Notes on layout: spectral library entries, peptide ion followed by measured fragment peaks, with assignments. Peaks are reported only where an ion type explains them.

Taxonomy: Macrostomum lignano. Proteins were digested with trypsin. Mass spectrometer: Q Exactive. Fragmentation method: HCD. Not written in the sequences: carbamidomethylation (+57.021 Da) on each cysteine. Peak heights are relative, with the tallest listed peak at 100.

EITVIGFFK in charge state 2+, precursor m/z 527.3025
102.055 / 10% a1+
120.081 / 38% immonium F
129.102 / 18% y1-H2O+
130.086 / 8% y1-NH3+
147.113 / 21% y1+
173.128 / 36% internal TV-CO
201.123 / 14% internal TV
215.139 / 100% a2+
225.123 / 11% b2-H2O+
243.134 / 10% b2+
276.170 / 7% y2-H2O+
294.181 / 43% y2+
318.181 / 14% internal IGF
326.170 / 26% b3-H2O+
441.249 / 14% y3+
498.271 / 44% y4+
611.354 / 52% y5+
710.423 / 13% y6+
811.470 / 30% y7+
How sure: 0.99